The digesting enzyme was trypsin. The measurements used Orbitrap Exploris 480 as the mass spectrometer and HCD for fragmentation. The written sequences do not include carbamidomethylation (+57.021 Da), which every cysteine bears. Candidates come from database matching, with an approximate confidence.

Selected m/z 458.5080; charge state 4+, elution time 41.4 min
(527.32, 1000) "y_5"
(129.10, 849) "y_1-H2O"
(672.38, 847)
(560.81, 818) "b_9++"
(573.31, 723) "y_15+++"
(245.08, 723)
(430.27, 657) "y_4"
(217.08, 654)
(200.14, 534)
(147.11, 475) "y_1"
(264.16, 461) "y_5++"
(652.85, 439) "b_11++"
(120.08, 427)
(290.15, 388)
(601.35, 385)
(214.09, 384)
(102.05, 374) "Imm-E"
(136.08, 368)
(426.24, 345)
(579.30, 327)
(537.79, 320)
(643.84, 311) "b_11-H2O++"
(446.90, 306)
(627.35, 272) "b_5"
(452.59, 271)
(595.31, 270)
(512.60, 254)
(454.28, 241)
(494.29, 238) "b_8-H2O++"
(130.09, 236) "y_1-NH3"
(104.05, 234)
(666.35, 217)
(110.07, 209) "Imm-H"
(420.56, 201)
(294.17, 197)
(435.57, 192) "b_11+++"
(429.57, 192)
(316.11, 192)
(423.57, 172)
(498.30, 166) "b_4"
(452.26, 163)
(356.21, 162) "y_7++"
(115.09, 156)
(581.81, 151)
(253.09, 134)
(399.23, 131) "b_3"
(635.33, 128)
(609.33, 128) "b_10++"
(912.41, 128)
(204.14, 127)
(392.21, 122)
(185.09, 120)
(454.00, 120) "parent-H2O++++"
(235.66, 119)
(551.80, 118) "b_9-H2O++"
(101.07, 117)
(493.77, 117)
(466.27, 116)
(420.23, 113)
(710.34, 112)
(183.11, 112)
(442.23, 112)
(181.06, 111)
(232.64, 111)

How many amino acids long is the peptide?
16 amino acid residues.

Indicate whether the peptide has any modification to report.
No reportable modification.

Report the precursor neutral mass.
The neutral mass is 1830.003 Da, from (m/z − 1.00728) × 4.

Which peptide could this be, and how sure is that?
LREVELKHDPSPPSVK
Estimated probability: 99%
Also possible: none